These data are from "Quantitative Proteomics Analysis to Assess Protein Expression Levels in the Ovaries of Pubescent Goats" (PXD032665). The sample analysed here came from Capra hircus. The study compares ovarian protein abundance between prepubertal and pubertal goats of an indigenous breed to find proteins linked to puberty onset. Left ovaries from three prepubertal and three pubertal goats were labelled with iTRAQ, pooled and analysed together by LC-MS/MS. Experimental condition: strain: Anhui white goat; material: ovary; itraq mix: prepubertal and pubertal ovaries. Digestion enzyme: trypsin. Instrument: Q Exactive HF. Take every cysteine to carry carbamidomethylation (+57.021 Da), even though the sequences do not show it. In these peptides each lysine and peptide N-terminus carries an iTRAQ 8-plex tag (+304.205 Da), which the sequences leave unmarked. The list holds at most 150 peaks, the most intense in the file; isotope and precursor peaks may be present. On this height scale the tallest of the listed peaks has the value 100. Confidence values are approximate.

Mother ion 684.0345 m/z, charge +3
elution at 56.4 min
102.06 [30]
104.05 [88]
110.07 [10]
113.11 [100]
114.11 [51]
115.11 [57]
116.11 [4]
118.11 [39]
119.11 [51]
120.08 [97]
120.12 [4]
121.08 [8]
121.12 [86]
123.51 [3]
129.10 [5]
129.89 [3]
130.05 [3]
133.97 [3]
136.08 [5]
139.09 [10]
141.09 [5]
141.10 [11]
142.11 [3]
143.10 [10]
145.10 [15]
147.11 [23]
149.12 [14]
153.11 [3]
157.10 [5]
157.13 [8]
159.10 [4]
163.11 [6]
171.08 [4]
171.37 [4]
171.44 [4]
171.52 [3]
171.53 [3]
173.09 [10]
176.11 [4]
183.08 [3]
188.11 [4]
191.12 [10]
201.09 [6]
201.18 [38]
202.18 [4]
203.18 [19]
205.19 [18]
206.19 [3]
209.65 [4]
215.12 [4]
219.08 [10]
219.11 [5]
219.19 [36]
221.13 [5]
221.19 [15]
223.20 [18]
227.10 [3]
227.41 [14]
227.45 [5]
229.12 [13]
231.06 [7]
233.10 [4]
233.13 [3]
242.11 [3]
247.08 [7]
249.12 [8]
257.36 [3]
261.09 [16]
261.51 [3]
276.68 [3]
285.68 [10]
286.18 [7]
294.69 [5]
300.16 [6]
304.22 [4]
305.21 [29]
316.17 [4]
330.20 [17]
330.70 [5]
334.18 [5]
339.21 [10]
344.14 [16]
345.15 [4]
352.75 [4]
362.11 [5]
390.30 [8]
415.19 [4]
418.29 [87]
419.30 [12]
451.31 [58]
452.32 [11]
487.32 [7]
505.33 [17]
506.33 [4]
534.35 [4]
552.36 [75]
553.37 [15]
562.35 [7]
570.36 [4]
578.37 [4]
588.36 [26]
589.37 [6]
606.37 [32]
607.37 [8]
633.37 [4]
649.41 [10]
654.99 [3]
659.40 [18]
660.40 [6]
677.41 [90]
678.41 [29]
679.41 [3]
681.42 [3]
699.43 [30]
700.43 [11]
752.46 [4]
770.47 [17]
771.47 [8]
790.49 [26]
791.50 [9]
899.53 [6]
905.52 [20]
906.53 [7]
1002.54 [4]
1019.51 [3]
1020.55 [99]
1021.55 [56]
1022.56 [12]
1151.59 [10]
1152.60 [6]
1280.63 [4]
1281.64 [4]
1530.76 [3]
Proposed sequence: ISTAIDDMEAFTK - near certain
PTMs: only the fixed ones
Chemical formula: C76[13C]14H148N20[15N]2O29S
Calculated monoisotopic mass: 2049.0914 Da
Explained intensity: 71%
Bond coverage: 12 of 12
Measured neutral mass: 2049.082 Da
Order not fixed by the main ion series: none
Annotation: 451.31 y1 +K; 552.36 y2 +T; 276.68 y2^2+; 699.43 y3 +F; 770.47 y4 +A; 418.29 b1 +I; 505.33 b2 +S; 606.37 b3 +T; 677.41 b4 +A; 790.49 b5 +I; 905.52 b6 +D; 1020.55 b7 +D; 1151.59 b8 +M; 1280.63 b9 +E; 534.35 y2-H2O; 681.42 y3-H2O; 752.46 y4-H2O; 487.32 b2-H2O; 588.36 b3-H2O; 659.40 b4-H2O; 1002.54 b7-H2O; 390.30 a1; 578.37 a3; 649.41 a4; 173.09 int(TA); 191.12 int(AF-CO); 201.09 int(EA); 219.08 int(DM-CO); 219.11 int(AF); 221.13 int(FT-CO); 229.12 int(ID); 231.06 int(DD); 247.08 int(DM); 249.12 int(FT); 261.09 int(ME); 300.16 int(AID); 344.14 int(IDD); 102.06 E immonium; 104.05 M immonium; 305.21 intact tag; 113.11 tag reporter; 114.11 tag reporter; 115.11 tag reporter; 116.11 tag reporter; 118.11 tag reporter; 119.11 tag reporter; 120.12 tag reporter; 121.12 tag reporter; 419.30 b1 iso1; 452.32 y1 iso1; 506.33 b2 iso1; 553.37 y2 iso1; 589.37 b3-H2O iso1; 607.37 b3 iso1; 660.40 b4-H2O iso1; 678.41 b4 iso1; 679.41 b4 iso2; 700.43 y3 iso1; 771.47 y4 iso1; 791.50 b5 iso1; 906.53 b6 iso1; 1021.55 b7 iso1; 1152.60 b8 iso1; 1281.64 b9 iso1